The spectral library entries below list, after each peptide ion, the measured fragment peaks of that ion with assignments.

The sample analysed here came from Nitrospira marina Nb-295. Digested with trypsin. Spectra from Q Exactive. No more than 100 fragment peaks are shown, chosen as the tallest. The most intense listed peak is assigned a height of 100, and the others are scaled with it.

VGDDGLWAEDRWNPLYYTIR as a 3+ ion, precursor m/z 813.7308
157.097 11 b2
159.091 12 immonium W
169.097 2
173.055 3 internal GD
175.119 16 y1
183.149 4 internal PL-28
211.144 3 internal PL
225.159 2
231.061 3 internal DD
241.118 2
258.145 2
270.072 2
271.176 3 y2-17
272.123 13 b3
286.138 11 internal DGL
288.082 12 internal GDD
288.201 3 y2
327.093 5
340.184 3
341.147 3
345.103 6 internal GDDG
355.160 2
356.145 2
357.191 2 internal GLW
369.141 3 b4-18
372.223 3 y3-17
373.172 2
374.206 2 internal PLY
385.209 3
387.150 10 b4
389.251 4 y3
399.149 4
401.169 3 internal DDGL
410.171 2
412.182 6
413.167 3
416.177 3 a5
426.161 5 b5-18
430.192 10
440.176 5
444.171 5 b5
455.214 4
458.186 11
463.259 2 y7^2
472.214 4 internal AEDR
511.251 5
512.235 6
529.262 10 a6
535.288 3 y4-17
539.245 4 b6-18
552.312 10 y4
557.257 4 b6
616.271 2
626.253 2
644.268 3
658.295 3
691.371 16 y10^2
698.329 2
701.298 2
715.377 19 y5
725.327 2 b7-18
743.334 2 b7
744.339 2
748.885 15 y11^2
772.331 3
804.903 2
828.467 5 y6
829.460 3
840.409 2 y13-17^2
848.923 43 y13^2
849.425 48 y13^2 M+1
908.490 2 y7-17
925.514 26 y7
933.452 5 y14-17^2
941.963 70 y14^2
942.465 100 y14^2 M+1
958.413 5
998.505 10 y15^2
999.005 16 y15^2 M+1
1027.018 26 y16^2
1027.517 43 y16^2 M+1
1039.558 5 y8
1076.527 3
1084.528 15 y17^2
1128.521 2
1133.041 2 b19^2
1142.044 12 y18^2
1161.557 3 y19-18^2
1162.044 6 y19-17^2
1170.554 28 y19^2
1171.054 56 y19^2 M+1
1225.636 6 y9
1227.627 2
1331.616 2
1415.609 2
1514.640 4
1515.679 3
1609.779 2
1680.830 2
1681.811 2
ID confidence: very high, 99%

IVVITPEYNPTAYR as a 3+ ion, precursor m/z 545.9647
157.097 9
158.092 6 y1-17
159.076 11
159.091 25
169.134 16
170.060 7
171.112 12
175.119 32 y1
181.097 6
183.113 8
183.149 39
185.164 90 a2
185.181 4
187.071 8
187.144 3
197.128 12
199.107 22
199.180 8
209.103 7
211.144 14
213.159 64 b2
215.138 11
217.133 9
227.102 31
228.133 3
232.140 15
244.093 4
245.128 8
251.149 4
254.149 7
261.088 3
274.119 6
278.113 8
286.140 3
291.654 13
296.196 7 internal VIT-18
300.156 8
304.163 11 y5^2
306.158 12
312.227 24 b3
314.207 10 internal VIT
321.154 9 y2-17
328.148 7 internal TPE
333.190 7
338.180 13 y2
347.168 7
390.165 11 internal PEY
409.220 13 y3
425.310 3 b4
427.293 3
430.229 9
446.235 7
485.250 19
491.283 3
504.209 10 internal PEYN
510.268 16 y4
526.359 4 b5
527.256 3
530.297 13
543.229 3
550.297 8
561.295 4
565.272 8
574.290 11
582.302 91
589.313 11 y5-18
590.296 8 y5-17
607.318 100 y5
619.323 11
621.335 18
656.314 4
673.362 6
703.350 3 y6-18
708.366 15
721.360 22 y6
733.412 4
784.367 9
802.398 3
803.439 4
821.456 3
841.429 6
849.446 7
850.442 7
884.423 19 y7
892.491 3
932.454 6
933.467 8
934.443 4
955.461 20
979.522 3
989.508 6
990.508 6
996.451 3
1004.487 3
1013.460 4 y8
1015.492 3
1059.587 14
1086.528 4
1093.492 4 y9-17
1110.518 18 y9
ID confidence: very high, 99%